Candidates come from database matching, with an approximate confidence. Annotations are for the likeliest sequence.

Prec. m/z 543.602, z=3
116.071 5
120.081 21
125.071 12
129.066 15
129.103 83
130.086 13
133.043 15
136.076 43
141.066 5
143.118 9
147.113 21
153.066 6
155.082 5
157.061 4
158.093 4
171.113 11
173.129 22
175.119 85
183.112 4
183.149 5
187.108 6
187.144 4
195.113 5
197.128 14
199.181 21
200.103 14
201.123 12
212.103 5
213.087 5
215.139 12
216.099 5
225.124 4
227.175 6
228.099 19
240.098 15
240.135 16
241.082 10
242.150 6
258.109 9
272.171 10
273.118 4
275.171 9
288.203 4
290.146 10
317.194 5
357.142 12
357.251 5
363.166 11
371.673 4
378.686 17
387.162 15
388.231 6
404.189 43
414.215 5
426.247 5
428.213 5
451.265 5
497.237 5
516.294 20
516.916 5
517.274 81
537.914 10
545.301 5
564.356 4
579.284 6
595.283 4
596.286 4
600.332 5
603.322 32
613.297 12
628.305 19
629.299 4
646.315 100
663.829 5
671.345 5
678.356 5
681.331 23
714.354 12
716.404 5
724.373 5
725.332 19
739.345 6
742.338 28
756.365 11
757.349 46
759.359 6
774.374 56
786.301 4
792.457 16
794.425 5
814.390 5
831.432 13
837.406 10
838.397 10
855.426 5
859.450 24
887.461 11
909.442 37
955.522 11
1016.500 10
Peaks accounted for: y_1 +R (175.119); y_2 +D (290.146); y_3 +N (404.189); y_4 +L (517.274); y_5 +E (646.315); y_6 +Q (774.374); y_7 +L (887.461); y_8 +E (1016.500); b_2 +[Delta:H(2)C(2)]-SN (228.099); b_3 +E (357.142); b_5 +KQ (613.297); b_6 +E (742.338); b_6 2+ (371.673); b_7 +L (855.426); b_7 2+ (428.213); y_1-NH3 (158.093); y_2-NH3 (273.118); y_3-NH3 (387.162); y_5-H2O (628.305); y_5-NH3 (629.299); y_6-H2O (756.365); y_6-NH3 (757.349); y_6-H2O 2+ (378.686); b_5-H2O (595.283); b_7-H2O (837.406); b_7-NH3 (838.397); a_2 (200.103); internal QE-H2O (240.098); internal LQ (242.150); internal QE (258.109)
Ranking:
  [Delta:H(2)C(2)]-SNEKQELQELNDR [high, 85%]
  something unlisted [very low, 15%]
Modified residues: an acetaldehyde adduct on the N-terminus
Cleavages seen: 10 of 12

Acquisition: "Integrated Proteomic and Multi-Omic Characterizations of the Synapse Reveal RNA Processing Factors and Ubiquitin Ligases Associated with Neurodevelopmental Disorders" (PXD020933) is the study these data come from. Organisms in this study: Homo sapiens and Mus musculus. Proteolysis was carried out with trypsin. Mass spectrometer Q Exactive, fragmentation HCD.